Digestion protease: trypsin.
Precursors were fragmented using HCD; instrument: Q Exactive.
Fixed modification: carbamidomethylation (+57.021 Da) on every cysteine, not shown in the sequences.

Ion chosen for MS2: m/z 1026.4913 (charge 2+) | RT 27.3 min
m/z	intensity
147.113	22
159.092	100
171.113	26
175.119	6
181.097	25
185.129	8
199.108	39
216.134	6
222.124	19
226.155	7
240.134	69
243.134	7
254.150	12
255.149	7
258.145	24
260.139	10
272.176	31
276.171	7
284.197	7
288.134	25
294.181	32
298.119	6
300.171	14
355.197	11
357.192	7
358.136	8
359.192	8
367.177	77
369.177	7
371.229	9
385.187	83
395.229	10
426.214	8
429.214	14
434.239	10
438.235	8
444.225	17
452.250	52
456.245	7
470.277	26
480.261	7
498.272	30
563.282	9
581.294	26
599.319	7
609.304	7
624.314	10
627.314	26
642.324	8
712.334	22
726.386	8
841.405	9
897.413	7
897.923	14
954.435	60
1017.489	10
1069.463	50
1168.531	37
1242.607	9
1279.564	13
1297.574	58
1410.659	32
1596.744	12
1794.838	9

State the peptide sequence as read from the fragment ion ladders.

Converting the precursor at m/z 1026.4913 (2+) to neutral mass gives 2050.968 Da.

In the y series, reading runs from the C-terminus and begins at water plus a proton (19.018):
y1 147.113: +128.095 = K
y2 294.181: +147.068 = F
y3 395.229: +101.048 = T
y4 452.250: +57.021 = G
y5 581.294: +129.044 = E
y6 712.334: +131.040 = M
y8 897.413: +185.079 = possibly A + N, or G + Q
y9 954.435: +57.022 = G
y10 1069.463: +115.028 = D
y11 1168.531: +99.068 = V
y12 1297.574: +129.043 = E
y13 1410.659: +113.085 = L/I
y14 1596.744: +186.085 = W
y16 1794.838: +198.094 = possibly P + T
Interval from the last y ion to the full peptide (MH+): 257.14 = possibly E + K, or R + T

b series, read from the N-terminus, starting from a proton (1.007):
b2 258.145: +257.138 = possibly E + K, or R + T
b3 355.197: +97.052 = P
b4 456.245: +101.048 = T
b5 642.324: +186.079 = W

So far the sequence reads {257.138}PTWLEVDG{185.079}MEGTFK, with masses in place of the unread parts. Leu and Ile weigh the same, so both are written L.

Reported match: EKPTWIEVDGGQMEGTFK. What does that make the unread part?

257.138 = EK (calculated 257.138)
185.079 = GQ (calculated 185.080)
Total: 2050.967 Da calculated, 2050.968 Da from the precursor.

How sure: 99%
Matched peaks: 159.092 immonium W, 385.187 int(PTW), 367.177 int(PTW-H2O), 240.134 b(2)-H2O+, 954.435 y(9)+, 1297.574 y(12)+, 452.250 y(4)+, 1069.463 y(10)+, 199.108 int(PT), 1168.531 y(11)+, 1410.659 y(13)+, 294.181 y(2)+, 272.176 int(WI-CO), 498.272 int(PTWI), 171.113 int(PT-CO), 627.314 int(PTWIE), 581.294 y(5)+, 288.134 int(TW), 181.097 int(PT-H2O), 258.145 b(2)+, 147.113 y(1)+, 712.334 y(6)+, 897.923 y(16)++, 429.214 int(WIE), 300.171 int(WI), 1279.564 y(12)-H2O+, 1596.744 y(14)+, 355.197 b(3)+, 395.229 y(3)+, 434.239 y(4)-H2O+, 260.139 int(TW-CO), 1017.489 precursor-H2O++, 624.314 b(5)-H2O+, 1794.838 y(16)+, 563.282 y(5)-H2O+, 438.235 b(4)-H2O+, 358.136 int(DGGQ), 726.386 int(PTWIEV), 642.324 b(5)+, 243.134 int(IE), 456.245 b(4)+, 897.413 y(8)+, 226.155 int(KP), 276.171 y(2)-H2O+